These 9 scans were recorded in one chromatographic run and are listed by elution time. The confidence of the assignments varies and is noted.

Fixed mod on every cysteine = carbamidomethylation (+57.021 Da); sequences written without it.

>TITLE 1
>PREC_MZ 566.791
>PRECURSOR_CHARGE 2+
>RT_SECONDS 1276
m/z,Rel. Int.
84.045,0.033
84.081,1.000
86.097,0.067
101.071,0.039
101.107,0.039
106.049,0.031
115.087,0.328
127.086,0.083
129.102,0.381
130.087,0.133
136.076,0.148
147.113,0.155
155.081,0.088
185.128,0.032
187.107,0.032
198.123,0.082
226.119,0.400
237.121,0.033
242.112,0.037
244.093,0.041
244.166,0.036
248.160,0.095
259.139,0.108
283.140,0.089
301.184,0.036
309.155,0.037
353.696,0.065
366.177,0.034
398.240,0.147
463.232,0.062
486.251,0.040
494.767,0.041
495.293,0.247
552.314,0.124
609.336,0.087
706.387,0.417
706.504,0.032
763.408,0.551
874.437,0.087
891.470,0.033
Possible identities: {"SGPQGPGGPPGPK": "99%"}
Fragment ions:
84.045,imm(Q-17)
84.081,imm(K-17)
101.071,imm(Q)
101.107,imm(K)
127.086,GP-28 internal
129.102,y1-18
130.087,y1-17
147.113,y1
155.081,GP internal
198.123,PQ-28 internal
226.119,PQ internal
242.112,b3
244.166,y2
283.140,GPQ internal
301.184,y3
309.155,PGGP internal
353.696,y8^2
398.240,y4
463.232,PGGPPG internal
486.251,y11-17^2
494.767,y11^2
495.293,y5
552.314,y6
609.336,y7
706.387,y8
763.408,y9
874.437,y10-17
891.470,y10

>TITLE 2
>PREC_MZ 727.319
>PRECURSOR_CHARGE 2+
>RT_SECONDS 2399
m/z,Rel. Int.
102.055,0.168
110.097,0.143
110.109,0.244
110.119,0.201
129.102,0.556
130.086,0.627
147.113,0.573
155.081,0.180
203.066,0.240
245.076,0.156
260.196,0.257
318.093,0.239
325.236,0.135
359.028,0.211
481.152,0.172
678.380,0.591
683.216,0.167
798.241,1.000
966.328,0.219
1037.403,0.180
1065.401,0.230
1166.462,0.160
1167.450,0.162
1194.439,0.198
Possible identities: {"SDDEVDDPAVELK with a sodium ion in place of a proton (+21.982 Da); the site is not settled": "90%"}
Fragment ions:
102.055,imm(E)
129.102,y1-18
130.086,y1-17
147.113,y1
203.066,b2
260.196,y2
318.093,b3
481.152,DDE[Cation:Na]V internal
683.216,b6
798.241,b7
966.328,b9
1037.403,a10
1065.401,b10
1194.439,b11

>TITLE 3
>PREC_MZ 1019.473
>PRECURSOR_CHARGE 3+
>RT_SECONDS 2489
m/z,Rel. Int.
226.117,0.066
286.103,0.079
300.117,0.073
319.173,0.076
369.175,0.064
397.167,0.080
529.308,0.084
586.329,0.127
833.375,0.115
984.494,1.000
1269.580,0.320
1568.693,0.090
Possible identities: {"GPQGLQGQQGGAGPTGPP[Oxidation]GEP[Oxidation]GDP[Oxidation]GPMGPIGSR": "35%", "anything else": "65%"}
Fragment ions:
226.117,PQ internal
286.103,P[Oxidation]GD internal
300.117,P[Oxidation]GE internal
319.173,y3
369.175,TGPP[Oxidation] internal
397.167,PP[Oxidation]GE internal
529.308,y5
586.329,y6
833.375,y17^2
984.494,y10
1269.580,y13
1568.693,y16

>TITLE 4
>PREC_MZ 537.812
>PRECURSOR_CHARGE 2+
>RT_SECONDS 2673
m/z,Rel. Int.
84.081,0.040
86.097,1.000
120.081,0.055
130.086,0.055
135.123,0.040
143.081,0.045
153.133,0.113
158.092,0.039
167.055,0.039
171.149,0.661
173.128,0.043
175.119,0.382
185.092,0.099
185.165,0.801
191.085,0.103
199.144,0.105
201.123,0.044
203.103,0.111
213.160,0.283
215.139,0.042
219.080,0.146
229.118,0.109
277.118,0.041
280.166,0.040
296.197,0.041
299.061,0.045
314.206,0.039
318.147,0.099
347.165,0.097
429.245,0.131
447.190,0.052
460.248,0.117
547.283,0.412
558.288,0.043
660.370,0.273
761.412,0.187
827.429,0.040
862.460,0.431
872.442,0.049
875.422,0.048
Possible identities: {"VLTTLSLGDR": "99%"}
Fragment ions:
86.097,imm(L/I)
158.092,y1-17
173.128,LS-28 internal
175.119,y1
185.092,TT-18 internal
185.165,a2
201.123,LS internal
203.103,TT internal
213.160,b2
215.139,LT internal
296.197,b3-18
314.206,b3
347.165,y3
460.248,y4
547.283,y5
660.370,y6
761.412,y7
862.460,y8

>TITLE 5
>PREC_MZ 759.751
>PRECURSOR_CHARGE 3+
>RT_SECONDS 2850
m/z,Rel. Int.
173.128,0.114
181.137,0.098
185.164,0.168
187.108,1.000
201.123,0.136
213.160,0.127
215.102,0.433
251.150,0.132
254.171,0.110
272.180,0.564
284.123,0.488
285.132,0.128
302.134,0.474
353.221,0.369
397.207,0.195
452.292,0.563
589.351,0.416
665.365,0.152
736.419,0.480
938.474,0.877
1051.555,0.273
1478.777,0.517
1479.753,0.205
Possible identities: {"DVSLLHK[Label:13C(6)]PTTQISDFHVATR[Label:13C(6)]": "99%"}
Fragment ions:
173.128,SL-28 internal
181.137,y1
187.108,a2
201.123,SL internal
215.102,b2
251.150,LH internal
272.180,HK[Label:13C(6)] internal
284.123,b3-18
285.132,FH internal
302.134,b3
353.221,y3
397.207,b4-18
452.292,y4
589.351,y5
665.365,b6
736.419,y6
938.474,y8
1051.555,y9
1478.777,y13

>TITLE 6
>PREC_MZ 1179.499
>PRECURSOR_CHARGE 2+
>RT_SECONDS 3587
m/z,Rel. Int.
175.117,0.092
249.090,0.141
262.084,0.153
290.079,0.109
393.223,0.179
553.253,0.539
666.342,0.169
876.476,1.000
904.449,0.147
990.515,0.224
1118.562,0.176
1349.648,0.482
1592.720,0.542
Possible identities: {"M[Oxidation]TCEDINECAQNPLLCAFR": "99%"}
Fragment ions:
175.117,y1
249.090,b2
262.084,TC internal
290.079,CE internal
393.223,y3
553.253,y4
666.342,y5
876.476,y7
990.515,y8
1118.562,y9
1349.648,y11
1592.720,y13

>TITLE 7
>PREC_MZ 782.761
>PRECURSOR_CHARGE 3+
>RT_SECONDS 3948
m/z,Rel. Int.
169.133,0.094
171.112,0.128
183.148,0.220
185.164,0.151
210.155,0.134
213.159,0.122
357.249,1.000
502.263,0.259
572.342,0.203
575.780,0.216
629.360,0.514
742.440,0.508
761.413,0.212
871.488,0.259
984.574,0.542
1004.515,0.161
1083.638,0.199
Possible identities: {"KVTFN[Deamidated]GLNQM[Oxidation]IVIELGTNPLK": "85%", "anything else": "15%"}
Fragment ions:
171.112,GL internal
185.164,IV-28 internal
213.159,IV internal
357.249,y3
502.263,b9^2
572.342,y5
575.780,b10^2
629.360,y6
742.440,y7
761.413,b7
871.488,y8
984.574,y9
1083.638,y10

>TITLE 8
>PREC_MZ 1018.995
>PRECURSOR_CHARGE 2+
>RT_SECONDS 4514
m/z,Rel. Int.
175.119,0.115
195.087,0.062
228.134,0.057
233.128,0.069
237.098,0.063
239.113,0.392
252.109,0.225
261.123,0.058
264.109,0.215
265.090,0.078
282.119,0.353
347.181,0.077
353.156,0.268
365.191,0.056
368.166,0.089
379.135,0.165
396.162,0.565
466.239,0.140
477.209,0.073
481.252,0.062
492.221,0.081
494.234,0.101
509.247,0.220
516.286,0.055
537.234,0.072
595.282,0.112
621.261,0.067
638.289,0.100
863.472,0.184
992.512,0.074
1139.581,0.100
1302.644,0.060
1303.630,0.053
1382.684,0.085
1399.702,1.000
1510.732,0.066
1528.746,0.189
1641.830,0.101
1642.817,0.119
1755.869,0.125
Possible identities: {"[Carbamyl]-THNLEPYFESFINNLR": "85%", "anything else": "15%"}
Fragment ions:
175.119,y1
228.134,NL internal
233.128,PY-28 internal
252.109,HN internal
261.123,PY internal
264.109,b2-18
282.119,b2
365.191,HNL internal
368.166,a3
379.135,b3-17
396.162,b3
481.252,a4
492.221,b4-17
494.234,HNLE internal
509.247,b4
516.286,y4
537.234,EPYF internal
621.261,b5-17
638.289,b5
863.472,y7
992.512,y8
1139.581,y9
1302.644,y10
1382.684,y11-17
1399.702,y11
1510.732,y12-18
1528.746,y12
1641.830,y13
1755.869,y14

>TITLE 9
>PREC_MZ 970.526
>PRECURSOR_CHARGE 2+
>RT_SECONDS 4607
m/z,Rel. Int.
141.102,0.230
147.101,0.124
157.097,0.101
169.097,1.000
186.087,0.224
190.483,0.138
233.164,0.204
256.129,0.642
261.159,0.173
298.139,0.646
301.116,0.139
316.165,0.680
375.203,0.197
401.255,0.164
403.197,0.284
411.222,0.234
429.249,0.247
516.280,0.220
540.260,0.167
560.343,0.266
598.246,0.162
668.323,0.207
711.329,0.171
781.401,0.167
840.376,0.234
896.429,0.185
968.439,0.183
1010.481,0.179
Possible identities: {"NADPAELEQIVLSPAFIL": "90%"}
Fragment ions:
186.087,b2
301.116,b3
560.343,y5
598.246,b6
711.329,b7
840.376,b8
968.439,b9

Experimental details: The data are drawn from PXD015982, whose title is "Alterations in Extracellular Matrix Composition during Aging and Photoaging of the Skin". The biological source of the sample is Homo sapiens. Recorded for this sample: material: skin, hip. The peptides come from proteins digested with trypsin. Instrument for these spectra: LTQ Orbitrap Velos.